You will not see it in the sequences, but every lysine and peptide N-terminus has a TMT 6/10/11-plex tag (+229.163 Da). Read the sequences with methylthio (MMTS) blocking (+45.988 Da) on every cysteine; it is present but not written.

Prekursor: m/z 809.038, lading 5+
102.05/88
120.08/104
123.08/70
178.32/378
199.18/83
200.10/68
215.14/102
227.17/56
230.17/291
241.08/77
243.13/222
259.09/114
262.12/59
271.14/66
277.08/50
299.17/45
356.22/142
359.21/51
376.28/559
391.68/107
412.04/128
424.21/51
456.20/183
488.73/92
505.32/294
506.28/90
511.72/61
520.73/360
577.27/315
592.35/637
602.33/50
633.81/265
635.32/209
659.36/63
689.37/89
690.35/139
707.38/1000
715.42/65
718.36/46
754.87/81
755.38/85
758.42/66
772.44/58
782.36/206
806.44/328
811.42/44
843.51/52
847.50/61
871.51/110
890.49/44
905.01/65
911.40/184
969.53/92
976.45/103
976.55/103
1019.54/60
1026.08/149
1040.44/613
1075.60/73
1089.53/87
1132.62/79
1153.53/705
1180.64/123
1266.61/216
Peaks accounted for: [(102.05, "immonium E"), (120.08, "immonium F"), (199.18, "int LI-CO"), (200.10, "int AQ"), (215.14, "int EL-CO"), (227.17, "int LI"), (230.17, "cleaved tag"), (241.08, "int EE-H2O"), (243.13, "int EL"), (259.09, "int EE"), (262.12, "int GFG"), (271.14, "int AAQ"), (277.08, "int EM[Oxidation]"), (299.17, "int AQV"), (356.22, "int ELI"), (359.21, "b1+"), (376.28, "y1+"), (505.32, "y2+"), (506.28, "b2+"), (592.35, "y3+"), (602.33, "int EDK"), (635.32, "b3+"), (659.36, "int EDKG"), (689.37, "y4-H2O+"), (690.35, "y4-NH3+"), (707.38, "y4+"), (715.42, "int LEDK"), (718.36, "b4-CH4SO+"), (782.36, "b4+"), (806.44, "y5+"), (847.50, "y12++"), (905.01, "y13++"), (911.40, "b5+"), (969.53, "y14++"), (976.45, "b6-CH4SO+"), (976.55, "y7+"), (1026.08, "y15++"), (1040.44, "b6+"), (1075.60, "y16++"), (1089.53, "b7-CH4SO+"), (1153.53, "b7+"), (1180.64, "y9+"), (1266.61, "b8+")]
Hits:
#1 Q[Deamidated]FEM[Oxidation]EELILELAAQVLEDKGVGFGLVDSEK (0.99)
Formula: C173[13C]12H297N36[15N]3O58S
Calculated monoisotopic mass: 4040.1524 Da
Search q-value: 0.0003

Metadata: The sample was sourced from Mus musculus. The sample was digested using trypsin. The mass spectrometer used for acquisition was Orbitrap Fusion Lumos.